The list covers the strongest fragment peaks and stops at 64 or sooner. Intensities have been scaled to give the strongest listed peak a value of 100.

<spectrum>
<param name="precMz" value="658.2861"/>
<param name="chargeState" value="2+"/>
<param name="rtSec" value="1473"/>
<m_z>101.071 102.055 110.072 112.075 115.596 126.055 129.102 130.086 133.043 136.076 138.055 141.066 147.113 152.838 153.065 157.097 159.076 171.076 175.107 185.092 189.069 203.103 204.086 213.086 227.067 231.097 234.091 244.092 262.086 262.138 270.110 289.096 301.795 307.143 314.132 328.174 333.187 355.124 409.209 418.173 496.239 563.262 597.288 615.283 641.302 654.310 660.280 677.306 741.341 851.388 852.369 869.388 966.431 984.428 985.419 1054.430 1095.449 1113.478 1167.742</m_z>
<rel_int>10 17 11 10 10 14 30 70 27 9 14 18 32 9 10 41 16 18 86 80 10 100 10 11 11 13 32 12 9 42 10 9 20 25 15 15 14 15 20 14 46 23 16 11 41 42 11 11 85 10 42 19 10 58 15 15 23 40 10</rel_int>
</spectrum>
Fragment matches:
101.07: Imm-Q
102.06: Imm-E
129.10: y(1)-H2O
130.09: y(1)-NH3
141.07: internal GT-H2O
147.11: y(1)
159.08: internal GT
175.11: a(2)
185.09: b(2)-H2O
203.10: b(2)
213.09: internal TE-H2O
231.10: internal TE
244.09: internal DQ
262.14: y(2)
314.13: b(3)-H2O
409.21: y(3)
496.24: y(4)
597.29: y(5)
654.31: y(6)
741.34: y(7)
851.39: y(8)-H2O
852.37: y(8)-NH3
984.43: y(9)
1054.43: b(10)
1113.48: y(10)
Candidates, best first:
* TTEDQSGTSFDK (confident)
PTMs: none; Chemical formula: C53H82N14O25; Calculated monoisotopic mass: 1314.5576 Da; Precursor mass error: +0.1 ppm; Share of listed intensity explained: 63%; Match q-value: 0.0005; Precursor neutral mass: 1314.558 Da; Residues the ladder does not order: D4-Q5

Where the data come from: Species listed for the study: Bos taurus and Mus musculus. Experimental condition: material: retina serial section; section number: 3. Cleaved with trypsin. Mass spectrometer Q Exactive HF, fragmentation HCD.